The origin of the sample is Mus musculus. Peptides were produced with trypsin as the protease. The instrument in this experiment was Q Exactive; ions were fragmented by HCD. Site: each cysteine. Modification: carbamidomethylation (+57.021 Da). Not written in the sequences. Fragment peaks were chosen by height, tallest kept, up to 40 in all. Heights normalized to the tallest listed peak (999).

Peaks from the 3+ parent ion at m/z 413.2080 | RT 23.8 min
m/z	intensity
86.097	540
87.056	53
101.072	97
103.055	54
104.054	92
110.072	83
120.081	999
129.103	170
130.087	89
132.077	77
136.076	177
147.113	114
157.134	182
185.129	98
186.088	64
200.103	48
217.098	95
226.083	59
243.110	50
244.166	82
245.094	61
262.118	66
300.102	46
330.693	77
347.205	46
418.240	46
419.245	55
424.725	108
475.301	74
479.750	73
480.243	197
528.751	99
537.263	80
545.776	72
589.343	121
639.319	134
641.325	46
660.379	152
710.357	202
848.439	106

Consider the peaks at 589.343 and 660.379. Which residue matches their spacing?
Gap: 71.036 | Match: alanine (A) | Residue mass: 71.037

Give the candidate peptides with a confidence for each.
{"FNQGMANTARK": 0.99}

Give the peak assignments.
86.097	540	unknown
87.056	53	imm. N
101.072	97	imm. Q
103.055	54	unknown
104.054	92	imm. M
110.072	83	unknown
120.081	999	imm. F
129.103	170	y1-H2O
130.087	89	y1-NH3
132.077	77	unknown
136.076	177	unknown
147.113	114	y1
157.134	182	unknown
185.129	98	unknown
186.088	64	QG internal
200.103	48	unknown
217.098	95	unknown
226.083	59	unknown
243.110	50	NQ internal
244.166	82	unknown
245.094	61	b2-NH3
262.118	66	b2
300.102	46	unknown
330.693	77	y6++
347.205	46	unknown
418.240	46	unknown
419.245	55	unknown
424.725	108	y8++
475.301	74	y4
479.750	73	y9-H2O++
480.243	197	y9-NH3++
528.751	99	unknown
537.263	80	y10-NH3++
545.776	72	y10++
589.343	121	y5
639.319	134	unknown
641.325	46	unknown
660.379	152	y6
710.357	202	unknown
848.439	106	y8